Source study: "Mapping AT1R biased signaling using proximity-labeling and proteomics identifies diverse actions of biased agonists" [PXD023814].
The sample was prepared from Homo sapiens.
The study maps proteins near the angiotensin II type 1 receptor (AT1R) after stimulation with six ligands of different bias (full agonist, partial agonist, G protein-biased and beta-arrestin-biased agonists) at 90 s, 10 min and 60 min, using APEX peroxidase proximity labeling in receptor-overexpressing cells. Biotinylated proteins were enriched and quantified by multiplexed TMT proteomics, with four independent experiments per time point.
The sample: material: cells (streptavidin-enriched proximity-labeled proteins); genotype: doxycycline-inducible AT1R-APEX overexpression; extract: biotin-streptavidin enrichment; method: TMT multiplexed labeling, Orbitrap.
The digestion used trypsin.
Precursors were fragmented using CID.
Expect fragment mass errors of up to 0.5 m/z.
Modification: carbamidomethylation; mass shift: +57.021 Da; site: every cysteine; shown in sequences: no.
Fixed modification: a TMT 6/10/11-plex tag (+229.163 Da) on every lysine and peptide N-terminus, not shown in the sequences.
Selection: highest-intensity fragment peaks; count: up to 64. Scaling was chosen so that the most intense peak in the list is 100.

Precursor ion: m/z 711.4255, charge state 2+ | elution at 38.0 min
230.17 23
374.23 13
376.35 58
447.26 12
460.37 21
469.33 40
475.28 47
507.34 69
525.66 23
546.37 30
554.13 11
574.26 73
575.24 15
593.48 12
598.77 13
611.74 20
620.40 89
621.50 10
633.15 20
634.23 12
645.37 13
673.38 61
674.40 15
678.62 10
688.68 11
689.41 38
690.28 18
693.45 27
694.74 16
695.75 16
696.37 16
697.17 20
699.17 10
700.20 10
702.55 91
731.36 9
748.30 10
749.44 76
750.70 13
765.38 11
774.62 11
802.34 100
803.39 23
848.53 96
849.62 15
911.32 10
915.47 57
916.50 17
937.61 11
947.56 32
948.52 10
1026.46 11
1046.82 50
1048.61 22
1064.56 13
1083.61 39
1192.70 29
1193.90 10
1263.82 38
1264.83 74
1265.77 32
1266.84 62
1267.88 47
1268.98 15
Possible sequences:
  GSTVVELMK - 99%
Mods: only the fixed ones
Monoisotopic mass: 1420.8365 Da
Intensity explained: 54%
Bonds covered: 7 of 8
Source protein: Glutamate receptor-interacting protein 1 (GRIP1, Q9Y3R0)
Neutral mass: 1420.836 Da
Annotated peaks:
230.17 23 unassigned
374.23 13 b(2)
376.35 58 y(1)
447.26 12 a(3)
460.37 21 unassigned
469.33 40 unassigned
475.28 47 b(3)
507.34 69 y(2)
525.66 23 unassigned
546.37 30 a(4)
554.13 11 unassigned
574.26 73 b(4)
575.24 15 b(4) M+1
593.48 12 unassigned
598.77 13 unassigned
611.74 20 unassigned
620.40 89 y(3)
621.50 10 y(3) M+1
633.15 20 unassigned
634.23 12 unassigned
645.37 13 a(5)
673.38 61 b(5)
674.40 15 b(5) M+1
678.62 10 unassigned
688.68 11 unassigned
689.41 38 unassigned
690.28 18 unassigned
693.45 27 unassigned
694.74 16 unassigned
695.75 16 unassigned
696.37 16 unassigned
697.17 20 unassigned
699.17 10 unassigned
700.20 10 unassigned
702.55 91 precursor-H2O++
731.36 9 unassigned
748.30 10 unassigned
749.44 76 y(4)
750.70 13 unassigned
765.38 11 unassigned
774.62 11 unassigned
802.34 100 b(6)
803.39 23 b(6) M+1
848.53 96 y(5)
849.62 15 y(5) M+1
911.32 10 unassigned
915.47 57 b(7)
916.50 17 b(7) M+1
937.61 11 unassigned
947.56 32 y(6)
948.52 10 y(6) M+1
1026.46 11 unassigned
1046.82 50 unassigned
1048.61 22 y(7)
1064.56 13 unassigned
1083.61 39 unassigned
1192.70 29 unassigned
1193.90 10 unassigned
1263.82 38 unassigned
1264.83 74 unassigned
1265.77 32 unassigned
1266.84 62 unassigned
1267.88 47 unassigned
1268.98 15 unassigned